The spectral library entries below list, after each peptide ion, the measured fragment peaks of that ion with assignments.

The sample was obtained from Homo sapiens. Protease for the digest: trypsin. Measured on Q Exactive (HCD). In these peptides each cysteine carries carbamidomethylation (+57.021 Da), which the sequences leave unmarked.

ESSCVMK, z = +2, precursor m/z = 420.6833
• 102.055 — 238 (a(1))
• 104.053 — 113 (immonium M)
• 105.066 — 121
• 110.071 — 374
• 112.087 — 38
• 120.081 — 110
• 126.055 — 324
• 129.102 — 837 (y(1)-H2O)
• 130.086 — 555 (y(1)-NH3)
• 133.043 — 227 (immonium C(cam))
• 136.076 — 61
• 138.055 — 143
• 147.113 — 999 (y(1))
• 154.050 — 79
• 155.081 — 124
• 158.092 — 58
• 171.076 — 456
• 175.119 — 382
• 181.060 — 101
• 189.087 — 150 (a(2))
• 199.071 — 244 (b(2)-H2O)
• 203.121 — 109
• 216.134 — 61
• 217.082 — 91 (b(2))
• 232.111 — 101
• 240.097 — 66
• 248.070 — 179
• 255.145 — 70
• 256.129 — 130
• 260.106 — 88
• 260.142 — 97 (y(2)-H2O)
• 267.108 — 107
• 268.093 — 70
• 272.171 — 976
• 278.153 — 931 (y(2))
• 285.119 — 87
• 286.103 — 69 (b(3)-H2O)
• 303.129 — 160
• 303.875 — 77
• 312.645 — 84 (y(5)++)
• 337.114 — 219
• 347.138 — 182 (internal SCV)
• 349.124 — 80
• 355.124 — 150
• 356.164 — 107 (y(6)++)
• 371.726 — 104
• 377.221 — 444 (y(3))
• 387.887 — 87
• 400.128 — 67
• 409.160 — 82
• 426.198 — 106
• 427.172 — 193
• 428.124 — 133
• 446.133 — 173 (b(4)-H2O)
• 448.276 — 202
• 454.192 — 186
• 497.319 — 98
• 517.208 — 61
• 537.252 — 511 (y(4))
• 552.182 — 263
• 570.193 — 393
• 624.283 — 654 (y(5))
• 643.375 — 63
• 711.315 — 223 (y(6))
Reliability: 99%

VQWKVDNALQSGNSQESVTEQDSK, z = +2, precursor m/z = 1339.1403
• 129.102 — 135 (y(1)-H2O)
• 148.790 — 129
• 148.846 — 111
• 159.091 — 88 (immonium W)
• 228.134 — 393 (b(2))
• 234.145 — 307 (y(2))
• 298.155 — 177
• 315.181 — 474 (internal WK)
• 349.172 — 220 (y(3))
• 414.215 — 199 (b(3))
• 459.220 — 98 (y(4)-H2O)
• 460.202 — 123 (y(4)-NH3)
• 477.230 — 387 (y(4))
• 529.277 — 108 (internal WKVD)
• 542.307 — 128 (b(4))
• 606.272 — 345 (y(5))
• 623.365 — 135 (b(5)-H2O)
• 641.376 — 467 (b(5))
• 707.319 — 999 (y(6))
• 714.359 — 92
• 756.403 — 407 (b(6))
• 806.387 — 216 (y(7))
• 827.439 — 134
• 870.446 — 154 (b(7))
• 893.420 — 575 (y(8))
• 941.484 — 246 (b(8))
• 955.500 — 111
• 1022.462 — 264 (y(9))
• 1037.542 — 114 (b(9)-NH3)
• 1054.567 — 250 (b(9))
• 1132.533 — 235 (y(21)++)
• 1150.523 — 110 (y(10))
• 1165.607 — 116 (b(10)-NH3)
• 1182.626 — 312 (b(10))
• 1210.664 — 83
• 1217.064 — 125 (y(22)-NH3++)
• 1222.561 — 93 (b(22)++)
• 1225.573 — 465 (y(22)++)
• 1237.553 — 268 (y(11))
• 1269.656 — 144 (b(11))
• 1275.669 — 580
• 1292.724 — 105
• 1293.727 — 134
• 1294.727 — 955
• 1321.609 — 166
• 1330.134 — 420 (p-H2O++)
• 1330.628 — 818 (p-NH3++)
• 1336.751 — 205
• 1351.594 — 109 (y(12))
• 1408.617 — 341 (y(13))
• 1440.720 — 134 (b(13))
• 1477.637 — 77 (y(14)-H2O)
• 1495.650 — 711 (y(14))
• 1605.701 — 74 (y(15)-H2O)
• 1606.683 — 239 (y(15)-NH3)
• 1623.709 — 313 (y(15))
• 1655.815 — 84 (b(15))
• 1736.792 — 320 (y(16))
• 1784.859 — 119 (b(16))
• 1807.828 — 191 (y(17))
• 1921.875 — 241 (y(18))
• 1970.963 — 131 (b(18))
• 2036.903 — 263 (y(19))
• 2135.970 — 157 (y(20))
Reliability: 99%